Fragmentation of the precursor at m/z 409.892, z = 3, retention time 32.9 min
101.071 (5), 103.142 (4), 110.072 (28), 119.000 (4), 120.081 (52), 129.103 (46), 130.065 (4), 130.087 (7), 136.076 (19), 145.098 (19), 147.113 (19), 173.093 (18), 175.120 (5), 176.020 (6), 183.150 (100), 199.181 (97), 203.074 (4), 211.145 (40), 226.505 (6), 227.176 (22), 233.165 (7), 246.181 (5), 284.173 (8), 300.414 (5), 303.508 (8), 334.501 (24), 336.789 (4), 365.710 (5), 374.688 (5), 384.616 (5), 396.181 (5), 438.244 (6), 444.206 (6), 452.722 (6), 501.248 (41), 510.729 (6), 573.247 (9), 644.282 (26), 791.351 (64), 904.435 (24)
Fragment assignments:
110.072 → H immonium
120.081 → F immonium
129.103 → y1-H2O
130.087 → y1-NH3
147.113 → y1
183.150 → int. LP-CO
199.181 → a2
211.145 → int. LP
227.176 → b2
284.173 → y2
334.501 → y8³⁺
396.181 → y6²⁺
444.206 → y3
452.722 → y7²⁺
501.248 → y8²⁺
573.247 → y4
644.282 → y5
791.351 → y6
904.435 → y7
Sequences that fit:
#1 LLPLFAEC[+57.0215]HK, firm
Modifications: carbamidomethylation on C8
Formula: C57H90N14O14S
Theoretical neutral mass: 1226.6482 Da
Bonds covered: 8 of 9
Protein: von Willebrand factor (VWF, P04275)
Position in protein: 2143-2152
Organism: Homo sapiens
Measured neutral mass: 1226.654 Da

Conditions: Source species: Homo sapiens. Recorded for this sample: strain: HUVEC; material: endothelial cell lysate immunoprecipitate; treatment: untreated; time: 0 min; extract: control IP (mouse IgG); method: nanoLC-MS/MS Q Exactive, label-free DDA. Tandem mass spectra were obtained by HCD.